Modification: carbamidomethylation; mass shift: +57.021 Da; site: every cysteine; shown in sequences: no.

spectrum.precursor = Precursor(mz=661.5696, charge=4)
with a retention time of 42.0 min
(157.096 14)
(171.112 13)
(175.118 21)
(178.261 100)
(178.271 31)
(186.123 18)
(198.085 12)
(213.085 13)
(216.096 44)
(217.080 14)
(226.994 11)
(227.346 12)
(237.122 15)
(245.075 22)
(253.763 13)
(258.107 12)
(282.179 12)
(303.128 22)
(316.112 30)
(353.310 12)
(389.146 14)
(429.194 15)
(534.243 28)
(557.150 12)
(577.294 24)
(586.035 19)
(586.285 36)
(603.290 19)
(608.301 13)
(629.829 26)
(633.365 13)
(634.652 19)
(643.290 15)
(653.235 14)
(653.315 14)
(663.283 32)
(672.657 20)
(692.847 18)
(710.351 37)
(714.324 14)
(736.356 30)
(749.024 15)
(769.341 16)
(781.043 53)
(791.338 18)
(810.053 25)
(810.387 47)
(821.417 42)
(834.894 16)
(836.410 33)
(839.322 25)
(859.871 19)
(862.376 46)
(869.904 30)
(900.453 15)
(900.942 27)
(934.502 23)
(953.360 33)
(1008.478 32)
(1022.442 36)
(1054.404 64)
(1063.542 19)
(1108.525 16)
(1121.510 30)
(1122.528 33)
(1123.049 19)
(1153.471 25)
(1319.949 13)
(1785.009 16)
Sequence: TNSPDLDTQSLSHSSGTDRDLLQR
Confidence: fairly confident
Mass error: -1.5 ppm; Share of listed intensity explained: 30%; Bond coverage: 11 of 23; Protein: Actin binding LIM protein family member 2 (ABLIM2, A0A2I3M5U4); Neutral mass: 2642.249 Da
Explained peaks: b22(3+) 781.043; y22(3+) M+1 810.387; b2 216.096; y19(3+) 710.351; y21(4+) M+1 586.285; y20(2+) 1122.528; y15(2+) 836.410; y18(2+) 1008.478; y13(2+) 736.356; y22(3+) 810.053; b3 303.128; y1 175.118; y18(3+) 672.657; y21(4+) 586.035; y12(2+) 692.847; y16(2+) 900.453; b2-H2O 198.085

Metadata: Recorded for this sample: organism: Papio (baboon). The digest was prepared with trypsin. The instrument was Orbitrap Fusion Lumos, and the fragmentation method was HCD.